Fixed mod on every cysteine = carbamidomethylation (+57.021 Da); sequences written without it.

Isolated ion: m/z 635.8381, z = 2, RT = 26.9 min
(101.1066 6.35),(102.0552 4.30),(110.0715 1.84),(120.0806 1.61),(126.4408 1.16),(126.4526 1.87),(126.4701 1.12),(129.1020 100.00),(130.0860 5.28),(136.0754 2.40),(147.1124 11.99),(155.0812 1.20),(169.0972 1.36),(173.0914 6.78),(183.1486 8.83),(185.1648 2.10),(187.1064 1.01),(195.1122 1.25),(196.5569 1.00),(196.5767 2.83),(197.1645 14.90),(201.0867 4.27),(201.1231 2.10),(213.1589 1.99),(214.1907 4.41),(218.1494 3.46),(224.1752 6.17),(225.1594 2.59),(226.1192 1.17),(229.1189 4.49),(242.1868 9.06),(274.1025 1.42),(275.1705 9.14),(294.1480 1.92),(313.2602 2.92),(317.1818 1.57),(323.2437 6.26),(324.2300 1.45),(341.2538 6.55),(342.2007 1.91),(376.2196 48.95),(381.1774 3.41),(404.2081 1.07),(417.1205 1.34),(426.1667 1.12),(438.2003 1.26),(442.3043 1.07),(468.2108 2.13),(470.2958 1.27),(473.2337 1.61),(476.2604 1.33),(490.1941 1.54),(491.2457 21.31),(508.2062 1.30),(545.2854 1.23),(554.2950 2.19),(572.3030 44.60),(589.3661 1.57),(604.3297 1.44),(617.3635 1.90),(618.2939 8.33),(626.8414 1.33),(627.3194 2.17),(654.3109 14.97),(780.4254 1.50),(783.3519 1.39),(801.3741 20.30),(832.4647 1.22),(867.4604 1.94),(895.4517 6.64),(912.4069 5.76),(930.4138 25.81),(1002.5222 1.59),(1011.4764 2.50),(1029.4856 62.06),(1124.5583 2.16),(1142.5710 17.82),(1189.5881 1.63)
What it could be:
1. KIVEFYN(deam)TGAK	99%
Modified residues: deamidation on N7 | Chemical formula: C59H91N13O18 | Theoretical neutral mass: 1269.6605 Da | Error: +0.9 ppm | Explained intensity: 77% | Bond coverage: 10 of 10 | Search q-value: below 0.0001 | Protein match: RRM domain-containing protein (SMACR_00702, A0A8S8ZWS9) | Residues: 191-201 | Neutral mass: 1269.662 Da
Fragment matches: {"147.1124": "y1", "218.1494": "y2", "275.1705": "y3", "376.2196": "y4", "491.2457": "y5", "654.3109": "y6", "801.3741": "y7", "930.4138": "y8", "1029.4856": "y9", "1142.5710": "y10", "242.1868": "b2", "341.2538": "b3", "470.2958": "b4", "617.3635": "b5", "780.4254": "b6", "895.4517": "b7", "1124.5583": "b10", "129.1020": "y1-18", "130.0860": "y1-17", "201.1231": "y2-17", "473.2337": "y5-18", "912.4069": "y8-18", "1011.4764": "y9-18", "224.1752": "b2-18", "225.1594": "b2-17", "323.2437": "b3-18", "324.2300": "b3-17", "101.1066": "a1", "214.1907": "a2", "313.2602": "a3", "442.3043": "a4", "589.3661": "a5", "867.4604": "a7", "627.3194": "parent-17(2+)", "185.1648": "int IV-28", "213.1589": "int IV", "229.1189": "int VE", "274.1025": "int N(deam)TG", "342.2007": "int IVE", "426.1667": "int FYN(deam)", "102.0552": "Imm-E", "120.0806": "Imm-F", "136.0754": "Imm-Y"}

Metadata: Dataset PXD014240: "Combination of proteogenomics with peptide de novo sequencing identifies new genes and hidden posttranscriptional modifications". The sample is from Sordaria macrospora. Sample conditions: strain: R19027 (wild type); genotype: wild type; genome: PRJNA391581; material: mycelium; time: 7 days; medium: BMM liquid medium; method: trypsin digestion, pH 8. Proteins were cut into peptides with trypsin.